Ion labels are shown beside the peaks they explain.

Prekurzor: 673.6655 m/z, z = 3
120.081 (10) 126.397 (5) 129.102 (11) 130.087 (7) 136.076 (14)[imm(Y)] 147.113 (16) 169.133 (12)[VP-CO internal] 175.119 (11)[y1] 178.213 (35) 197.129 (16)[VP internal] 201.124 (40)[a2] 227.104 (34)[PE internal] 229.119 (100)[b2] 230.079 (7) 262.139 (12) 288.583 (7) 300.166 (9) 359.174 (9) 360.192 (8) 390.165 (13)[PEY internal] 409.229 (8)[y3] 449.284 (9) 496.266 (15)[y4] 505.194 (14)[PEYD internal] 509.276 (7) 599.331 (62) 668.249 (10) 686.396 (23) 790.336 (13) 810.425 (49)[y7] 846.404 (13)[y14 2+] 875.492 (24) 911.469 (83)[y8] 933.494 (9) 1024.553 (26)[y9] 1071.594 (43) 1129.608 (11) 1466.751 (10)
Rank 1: VEVPEYDYITNSISPHR
Estimated confidence: 99%
Modifications: none
Formula: C90H135N23O30
Error: +0.1 ppm
Share of listed intensity explained: 56%
Source protein: uridine/cytidine kinase (LOC113494590, A0A7E5VKS4)
Protein positions: 138-154
Species: Trichoplusia ni
Measured neutral mass: 2017.975 Da

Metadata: Organisms in this study: Spodoptera frugiperda and Trichoplusia ni. Sample conditions: strain: High Five; material: cells; extract: tryptic peptides, high pH reversed-phase prefractionated; method: MaxQuant Andromeda peak list, HCD FTMS. The peptides come from proteins digested with trypsin. Fragment m/z values are singly charged equivalents where a charge could be assigned, and as recorded otherwise.